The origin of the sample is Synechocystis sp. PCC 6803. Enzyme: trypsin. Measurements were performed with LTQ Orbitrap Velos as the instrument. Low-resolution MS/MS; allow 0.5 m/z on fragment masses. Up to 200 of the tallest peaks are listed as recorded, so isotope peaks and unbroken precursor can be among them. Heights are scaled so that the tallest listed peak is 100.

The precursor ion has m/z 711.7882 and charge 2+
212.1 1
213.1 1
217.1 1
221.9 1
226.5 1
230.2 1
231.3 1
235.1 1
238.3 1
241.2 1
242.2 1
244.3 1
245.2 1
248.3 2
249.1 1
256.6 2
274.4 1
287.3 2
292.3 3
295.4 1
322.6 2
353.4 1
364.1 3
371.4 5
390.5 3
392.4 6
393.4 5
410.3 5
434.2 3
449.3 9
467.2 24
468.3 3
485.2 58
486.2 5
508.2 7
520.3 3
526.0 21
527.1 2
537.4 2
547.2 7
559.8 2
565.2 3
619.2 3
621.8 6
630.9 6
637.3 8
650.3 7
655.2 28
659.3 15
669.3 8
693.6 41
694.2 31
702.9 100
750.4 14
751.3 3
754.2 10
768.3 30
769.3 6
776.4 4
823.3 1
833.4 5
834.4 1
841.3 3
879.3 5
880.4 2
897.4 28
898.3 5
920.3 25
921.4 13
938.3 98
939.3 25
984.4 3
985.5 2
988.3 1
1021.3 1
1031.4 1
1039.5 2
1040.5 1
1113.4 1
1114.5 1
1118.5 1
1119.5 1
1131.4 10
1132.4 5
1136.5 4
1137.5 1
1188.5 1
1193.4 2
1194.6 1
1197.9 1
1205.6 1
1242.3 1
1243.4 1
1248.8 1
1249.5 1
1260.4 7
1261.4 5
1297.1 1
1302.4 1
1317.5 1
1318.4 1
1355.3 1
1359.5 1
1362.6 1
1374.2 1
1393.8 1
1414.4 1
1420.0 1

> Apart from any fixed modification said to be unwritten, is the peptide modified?
Yes. Modification(s): oxidation on M12.

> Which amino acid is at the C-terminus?
Serine [S].

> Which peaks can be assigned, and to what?
mz,ion
526.0,y5+
655.2,y6+
754.2,y7+
841.3,y8+
938.3,y9+
1136.5,y11+
485.2,b6+
669.3,b8+
768.3,b9+
897.4,b10+
984.4,b11+
1131.4,b12+
1260.4,b13+
508.2,y5-H2O+
637.3,y6-H2O+
920.3,y9-H2O+
467.2,b6-H2O+
565.2,b7-NH3+
750.4,b9-H2O+
879.3,b10-H2O+
702.9,precursor-H2O++
468.3,b6-H2O+ 13C
486.2,b6+ 13C
527.1,y5+ 13C
769.3,b9+ 13C
880.4,b10-H2O+ 13C
898.3,b10+ 13C
921.4,y9-H2O+ 13C
939.3,y9+ 13C
985.5,b11+ 13C
1132.4,b12+ 13C
1137.5,y11+ 13C
1261.4,b13+ 13C

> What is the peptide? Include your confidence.
GDGGPTPSVESM[Oxidation]EGS (confidence 0.99)

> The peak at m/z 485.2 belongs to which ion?
The peak at m/z 485.2 is b6+: the first 6 residues (GDGGPT), charge 1+.

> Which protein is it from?
Nitrate transport protein NrtD (nrtD, P73449), residues 318 to 332.

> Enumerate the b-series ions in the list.
b6, b8, b9, b10, b11, b12 and b13.

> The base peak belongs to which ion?
mz=702.9; ion=precursor-H2O++; description=the whole peptide after loss of water